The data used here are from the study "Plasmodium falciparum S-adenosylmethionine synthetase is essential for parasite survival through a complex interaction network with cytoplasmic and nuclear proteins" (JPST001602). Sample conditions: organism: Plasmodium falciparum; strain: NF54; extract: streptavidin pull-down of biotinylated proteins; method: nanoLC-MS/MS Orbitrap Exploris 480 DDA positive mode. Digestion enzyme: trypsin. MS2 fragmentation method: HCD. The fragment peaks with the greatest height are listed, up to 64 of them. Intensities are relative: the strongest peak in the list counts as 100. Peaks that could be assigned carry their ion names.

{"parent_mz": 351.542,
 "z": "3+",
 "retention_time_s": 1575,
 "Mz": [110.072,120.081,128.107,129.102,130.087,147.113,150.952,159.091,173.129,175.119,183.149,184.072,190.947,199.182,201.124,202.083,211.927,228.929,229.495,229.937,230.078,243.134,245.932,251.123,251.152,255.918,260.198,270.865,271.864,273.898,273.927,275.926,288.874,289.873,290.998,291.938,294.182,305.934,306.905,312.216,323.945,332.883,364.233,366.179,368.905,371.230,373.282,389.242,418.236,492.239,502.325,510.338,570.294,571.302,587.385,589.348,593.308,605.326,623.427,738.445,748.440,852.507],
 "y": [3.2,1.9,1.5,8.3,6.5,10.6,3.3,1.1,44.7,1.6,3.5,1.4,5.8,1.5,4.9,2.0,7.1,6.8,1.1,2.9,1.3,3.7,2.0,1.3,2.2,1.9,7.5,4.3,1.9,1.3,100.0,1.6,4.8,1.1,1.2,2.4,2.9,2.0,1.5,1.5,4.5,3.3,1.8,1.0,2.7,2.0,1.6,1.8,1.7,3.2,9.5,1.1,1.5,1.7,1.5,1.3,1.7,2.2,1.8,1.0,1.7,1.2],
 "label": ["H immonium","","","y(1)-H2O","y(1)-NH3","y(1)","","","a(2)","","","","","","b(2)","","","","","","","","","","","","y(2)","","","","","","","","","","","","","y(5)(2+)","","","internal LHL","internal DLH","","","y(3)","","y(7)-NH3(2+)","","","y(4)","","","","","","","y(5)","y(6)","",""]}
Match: SINDLHLIK
Probability: 99%
Calculated mass: 1051.6026 Da; Intensity explained: 31%; Observed mass: 1051.604 Da